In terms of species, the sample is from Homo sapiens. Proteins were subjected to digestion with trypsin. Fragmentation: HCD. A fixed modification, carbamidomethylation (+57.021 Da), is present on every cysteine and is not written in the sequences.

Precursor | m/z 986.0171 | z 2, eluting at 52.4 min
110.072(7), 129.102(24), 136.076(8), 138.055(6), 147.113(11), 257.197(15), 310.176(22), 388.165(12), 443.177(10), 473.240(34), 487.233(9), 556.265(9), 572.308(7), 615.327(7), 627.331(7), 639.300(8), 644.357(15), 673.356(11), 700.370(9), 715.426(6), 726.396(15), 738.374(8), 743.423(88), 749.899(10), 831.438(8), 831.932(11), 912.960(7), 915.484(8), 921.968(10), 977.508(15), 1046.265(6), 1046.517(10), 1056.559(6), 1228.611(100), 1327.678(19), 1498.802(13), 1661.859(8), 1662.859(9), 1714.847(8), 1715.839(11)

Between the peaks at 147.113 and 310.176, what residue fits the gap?
The separation is 163.063, consistent with tyrosine (Y) at residue mass 163.063.

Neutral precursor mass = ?
1970.020 Da, obtained as 2 × (m/z − 1.00728).

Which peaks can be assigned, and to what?
147.11 [y1] | 310.18 [y2] | 473.24 [y3] | 572.31 [y4] | 673.36 [y5] | 915.48 [y7] | 1228.61 [y10] | 1327.68 [y11] | 1714.85 [y14] | 921.97 [y15(2+)] | 257.20 [b2] | 644.36 [b5] | 743.42 [b6] | 1056.56 [b9] | 700.37 [b12(2+)] | 1498.80 [b13] | 749.90 [b13(2+)] | 1661.86 [b14] | 831.44 [b14(2+)] | 912.96 [b15(2+)] | 129.10 [y1-H2O] | 627.33 [b5-NH3] | 726.40 [b6-NH3] | 715.43 [a6] | 977.51 [precursor-NH3(2+)] | 388.17 [internal CNL] | 443.18 [internal PTDE] | 487.23 [internal CNLV] | 556.27 [internal PTDEI] | 136.08 [imm(Y)] | 831.93 [b14(2+) isotope] | 1662.86 [b14 isotope] | 1715.84 [y14 isotope]

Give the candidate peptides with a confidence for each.
KKCNLVPTDEITVYYK 99%

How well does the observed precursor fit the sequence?
The theoretical m/z is 986.0164, which gives an error of +0.7 ppm.